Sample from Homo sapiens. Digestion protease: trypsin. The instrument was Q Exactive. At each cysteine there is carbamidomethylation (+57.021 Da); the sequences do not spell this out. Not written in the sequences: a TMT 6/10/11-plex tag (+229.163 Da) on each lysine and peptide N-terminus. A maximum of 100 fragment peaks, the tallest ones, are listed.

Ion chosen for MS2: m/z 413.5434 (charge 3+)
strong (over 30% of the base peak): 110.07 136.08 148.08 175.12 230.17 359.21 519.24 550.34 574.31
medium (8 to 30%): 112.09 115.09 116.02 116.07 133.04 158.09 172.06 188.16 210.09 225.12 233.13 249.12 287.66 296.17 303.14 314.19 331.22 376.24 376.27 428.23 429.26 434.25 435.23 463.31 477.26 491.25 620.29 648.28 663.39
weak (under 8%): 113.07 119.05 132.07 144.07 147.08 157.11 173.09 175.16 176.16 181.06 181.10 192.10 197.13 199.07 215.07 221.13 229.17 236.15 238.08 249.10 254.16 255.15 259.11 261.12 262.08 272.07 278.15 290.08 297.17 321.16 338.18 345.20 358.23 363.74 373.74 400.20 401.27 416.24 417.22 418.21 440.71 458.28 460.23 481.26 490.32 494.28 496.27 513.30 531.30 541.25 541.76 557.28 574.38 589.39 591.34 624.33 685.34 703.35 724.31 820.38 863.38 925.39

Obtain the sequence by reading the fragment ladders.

Precursor neutral mass is 1237.608 Da (m/z 413.5434, charge state 3+).

Reading from the C-terminal end, the y series starts at water plus a proton (19.018):
y1 175.12: +156.10 = R
y2 331.22: +156.10 = R
y3 494.28: +163.06 = Y
y4 591.34: +97.06 = P
MH+ minus the last y ion: 647.28 = an unread stretch

We read the b series from the N-terminus, starting from a proton (1.007):
b1 359.21: +358.20 = E with the terminal +229.16
b2 519.24: +160.03 = C(+57.02)
b3 648.28: +129.04 = E

Peptide matched to the spectrum: ECEPYRR, computed mass 1237.608 Da.

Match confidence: confident, 99%
Assignments:
112.09  imm(R-NH3)
133.04  imm(C(cam))
136.08  imm(Y)
157.11  y1-H2O
158.09  y1-NH3
175.12  y1
230.17  cleaved tag
287.66  y4-NH3++
296.17  y4++
314.19  y2-NH3
331.22  y2
359.21  b1
417.22  PYR internal
440.71  y6++
477.26  y3-NH3
491.25  a2
494.28  y3
519.24  b2
574.31  y4-NH3
591.34  y4
620.29  a3
648.28  b3
703.35  y5-NH3
863.38  y6-NH3